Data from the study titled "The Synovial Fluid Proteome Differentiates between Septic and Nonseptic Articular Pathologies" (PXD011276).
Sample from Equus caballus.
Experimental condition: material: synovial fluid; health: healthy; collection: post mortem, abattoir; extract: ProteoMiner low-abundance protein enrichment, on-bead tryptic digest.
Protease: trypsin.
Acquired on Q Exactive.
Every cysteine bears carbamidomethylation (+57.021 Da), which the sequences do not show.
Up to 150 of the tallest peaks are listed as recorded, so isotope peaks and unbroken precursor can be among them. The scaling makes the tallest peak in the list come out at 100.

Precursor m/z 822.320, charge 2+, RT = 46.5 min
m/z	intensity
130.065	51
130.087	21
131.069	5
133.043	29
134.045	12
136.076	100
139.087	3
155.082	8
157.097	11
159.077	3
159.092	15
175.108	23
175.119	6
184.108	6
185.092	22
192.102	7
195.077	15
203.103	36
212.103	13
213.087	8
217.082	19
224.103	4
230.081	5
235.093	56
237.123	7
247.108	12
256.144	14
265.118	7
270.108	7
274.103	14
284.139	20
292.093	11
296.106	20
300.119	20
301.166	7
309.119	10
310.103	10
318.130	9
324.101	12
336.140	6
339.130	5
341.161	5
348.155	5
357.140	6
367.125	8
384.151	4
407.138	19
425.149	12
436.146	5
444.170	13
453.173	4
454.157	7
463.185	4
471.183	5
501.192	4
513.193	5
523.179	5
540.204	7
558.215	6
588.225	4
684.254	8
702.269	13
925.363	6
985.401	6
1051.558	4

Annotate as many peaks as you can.
y2 (235.093); y3 (336.140); b2 (212.103); b4 (384.151); b5 (471.183); b6 (558.215); b8 (702.269); b10 (985.401); y2-H2O (217.082); y3-H2O (318.130); b2-NH3 (195.077); b3-H2O (309.119); b3-NH3 (310.103); b4-NH3 (367.125); b5-H2O (453.173); b5-NH3 (454.157); b6-H2O (540.204); b8-H2O (684.254); a2 (184.108); int(GP) (155.082); int(TT-CO) (175.108); int(PD-CO) (185.092); int(TT) (203.103); int(PD) (213.087); int(YT-CO) (237.123); int(YT-H2O) (247.108); int(PW-CO) (256.144); int(YT) (265.118); int(PDG) (270.108); int(PW) (284.139); int(CY-CO) (296.106); int(CY) (324.101); int(GPW) (341.161); int(PDGS) (357.140); int(CYT-H2O) (407.138); int(CYT) (425.149); int(PWC) (444.170); int(GPWC) (501.192); C(cam) immonium (133.043); Y immonium (136.076); W immonium (159.092)

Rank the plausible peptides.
{"NPDGSSSGPWCYTTD": 0.99}

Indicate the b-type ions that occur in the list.
b2, b4, b5, b6, b8 and b10.

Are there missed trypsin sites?
Zero.